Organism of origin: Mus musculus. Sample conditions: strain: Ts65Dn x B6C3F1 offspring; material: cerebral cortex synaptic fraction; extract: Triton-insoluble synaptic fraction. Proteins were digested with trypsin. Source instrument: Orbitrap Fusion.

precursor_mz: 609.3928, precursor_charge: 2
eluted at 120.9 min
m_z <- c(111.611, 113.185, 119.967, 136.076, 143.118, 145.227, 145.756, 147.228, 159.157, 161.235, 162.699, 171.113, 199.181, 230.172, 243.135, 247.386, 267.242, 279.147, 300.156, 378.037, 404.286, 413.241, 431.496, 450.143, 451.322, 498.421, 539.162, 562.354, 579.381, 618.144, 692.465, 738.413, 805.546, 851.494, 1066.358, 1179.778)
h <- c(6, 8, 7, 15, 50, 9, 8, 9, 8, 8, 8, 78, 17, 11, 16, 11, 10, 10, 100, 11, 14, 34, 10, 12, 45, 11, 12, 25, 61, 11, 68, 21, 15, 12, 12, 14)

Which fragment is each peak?
451.322 y1 +K[TMTpro], 579.381 y2 +Q, 692.465 y3 +I, 805.546 y4 +I, 171.113 b2 +AV, 300.156 b3 +E, 413.241 b4 +L, 562.354 y2-NH3, 143.118 a2, 243.135 internal EL

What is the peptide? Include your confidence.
{"AVELIIQK[TMTpro]": "99%"}

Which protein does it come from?
RNA-binding protein Nova-1 (Nova1, Q9JKN6), residues 233 to 240.

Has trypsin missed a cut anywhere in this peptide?
No missed sites.

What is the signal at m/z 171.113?
You are looking at b2 at m/z 171.113, which corresponds to the first 2 residues (AV), charge 1+.

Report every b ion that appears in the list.
b2, b3 and b4.